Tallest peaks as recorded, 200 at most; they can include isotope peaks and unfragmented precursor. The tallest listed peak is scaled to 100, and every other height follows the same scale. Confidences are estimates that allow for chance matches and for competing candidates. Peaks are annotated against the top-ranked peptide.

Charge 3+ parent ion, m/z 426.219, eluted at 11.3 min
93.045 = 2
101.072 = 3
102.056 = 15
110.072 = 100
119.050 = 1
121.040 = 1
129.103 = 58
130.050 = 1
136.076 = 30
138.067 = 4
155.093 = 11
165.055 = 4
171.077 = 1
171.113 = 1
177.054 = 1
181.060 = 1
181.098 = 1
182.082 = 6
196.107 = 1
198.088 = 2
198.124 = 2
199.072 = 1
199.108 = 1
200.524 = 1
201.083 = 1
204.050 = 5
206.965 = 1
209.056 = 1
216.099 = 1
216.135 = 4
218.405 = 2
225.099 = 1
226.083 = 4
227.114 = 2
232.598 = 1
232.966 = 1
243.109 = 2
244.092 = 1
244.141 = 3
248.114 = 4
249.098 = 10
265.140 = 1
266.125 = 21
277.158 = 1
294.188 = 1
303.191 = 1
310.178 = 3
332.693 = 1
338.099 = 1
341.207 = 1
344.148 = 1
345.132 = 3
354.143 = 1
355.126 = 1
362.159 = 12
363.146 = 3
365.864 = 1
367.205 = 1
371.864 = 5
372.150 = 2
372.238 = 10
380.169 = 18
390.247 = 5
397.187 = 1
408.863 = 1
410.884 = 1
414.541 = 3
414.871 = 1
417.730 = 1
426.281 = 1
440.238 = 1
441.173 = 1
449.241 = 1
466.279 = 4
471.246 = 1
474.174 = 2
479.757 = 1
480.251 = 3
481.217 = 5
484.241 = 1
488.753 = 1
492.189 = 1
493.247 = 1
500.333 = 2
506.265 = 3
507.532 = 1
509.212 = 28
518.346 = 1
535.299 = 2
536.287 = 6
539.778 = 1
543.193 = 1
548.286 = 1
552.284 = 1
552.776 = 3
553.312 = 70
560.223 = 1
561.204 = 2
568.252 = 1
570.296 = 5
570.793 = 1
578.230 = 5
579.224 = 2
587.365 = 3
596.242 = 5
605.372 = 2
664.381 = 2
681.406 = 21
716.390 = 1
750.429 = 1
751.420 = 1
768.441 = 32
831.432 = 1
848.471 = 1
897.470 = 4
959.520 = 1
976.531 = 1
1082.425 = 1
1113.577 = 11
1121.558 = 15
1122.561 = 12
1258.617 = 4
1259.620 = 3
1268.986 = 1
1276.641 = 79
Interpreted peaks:
- 110.07: immonium H
- 1276.64: parent
- 553.31: y4
- 768.44: y6
- 136.08: immonium Y
- 509.21: b4
- 681.41: y5
- 266.13: b2
- 380.17: b3
- 102.06: immonium E
- 362.16: b3-H2O
- 372.24: internal-KSR
- 249.10: b2-NH3
- 182.08: y1
- 536.29: y4-NH3
- 596.24: b5
- 481.22: a4
- 578.23: b5-H2O
- 570.30: y9++
- 216.14: internal-SK
- 226.08: internal-NE-H2O
- 248.11: b2-H2O
- 466.28: y3
- 310.18: y2
- 363.15: b3-NH3
- 101.07: immonium Q
- 506.27: y8++
- 244.14: internal-SR
- 500.33: internal-KSRK
- 243.11: internal-QN
- 372.15: internal-QNE
- 198.12: internal-SK-H2O
- 535.30: y4-H2O
- 579.22: b5-NH3
- 664.38: y5-NH3
- 341.21: y5++
- 750.43: y6-H2O
- 332.69: y5-NH3++
- 440.24: y7-H2O++
- 354.14: internal-QNE-H2O
- 568.25: a5
- 244.09: internal-NE
- 539.78: b9-NH3++
- 449.24: y7++
- 492.19: b4-NH3
- 216.10: internal-NE-CO
- 548.29: b9++
- 277.16: y4++
- 484.24: b8++
- 570.79: y9++ M+1
- 397.19: b7-H2O++
Potential peptides:
  HQNESKSRKY - very strong, 99%
Modifications: none; Explained intensity: 72%; Cleavages seen: 9 of 9; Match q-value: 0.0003; Protein: Transformation/transcription domain-associated protein (TRRAP, Q9Y4A5); Residues: 3189-3198; Protein's organism: Homo sapiens; Precursor neutral mass: 1275.635 Da

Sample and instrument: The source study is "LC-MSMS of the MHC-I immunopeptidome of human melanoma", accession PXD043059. The analysed material came from Homo sapiens. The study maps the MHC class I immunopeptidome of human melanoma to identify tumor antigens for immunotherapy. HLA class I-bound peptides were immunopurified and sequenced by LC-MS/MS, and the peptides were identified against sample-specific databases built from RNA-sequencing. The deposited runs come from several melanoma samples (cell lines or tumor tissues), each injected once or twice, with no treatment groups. Experimental condition: extract: MHC class I immunoprecipitated peptides. No protease was added before measurement. Run on orbitrap.